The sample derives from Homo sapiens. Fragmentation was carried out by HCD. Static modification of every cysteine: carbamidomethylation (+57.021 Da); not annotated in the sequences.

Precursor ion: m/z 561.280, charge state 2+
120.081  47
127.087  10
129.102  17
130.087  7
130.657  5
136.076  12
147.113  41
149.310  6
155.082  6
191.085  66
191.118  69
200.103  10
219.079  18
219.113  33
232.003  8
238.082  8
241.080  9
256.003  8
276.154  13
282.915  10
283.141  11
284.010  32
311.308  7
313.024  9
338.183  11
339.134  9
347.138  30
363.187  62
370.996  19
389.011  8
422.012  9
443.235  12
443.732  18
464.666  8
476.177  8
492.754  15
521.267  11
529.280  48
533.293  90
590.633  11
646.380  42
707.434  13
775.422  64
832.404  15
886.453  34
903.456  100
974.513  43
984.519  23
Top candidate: M(+15.99)AQELGISEK
Probability correct: 0.99
Close rivals: none
Theoretical neutral mass: 1120.5434 Da
Intensity explained: 55%
Cleavages seen: 8 of 9
From protein: Coiled-coil domain-containing protein 134 (CCDC134, Q9H6E4)
Position in protein: 165-174
Observed mass: 1120.545 Da
Interpreted peaks:
- 129.102: y_1-H2O
- 130.087: y_1-NH3
- 147.113: y_1
- 155.082: b_2-CH4SO
- 191.085: a_2
- 200.103: int(AQ)
- 219.079: b_2
- 276.154: y_2
- 283.141: b_3-CH4SO
- 347.138: b_3
- 363.187: y_3
- 443.235: y_8-H2O 2+
- 443.732: y_8-NH3 2+
- 476.177: b_4
- 529.280: precursor-CH4SO 2+
- 533.293: y_5
- 646.380: y_6
- 775.422: y_7
- 886.453: y_8-NH3
- 974.513: y_9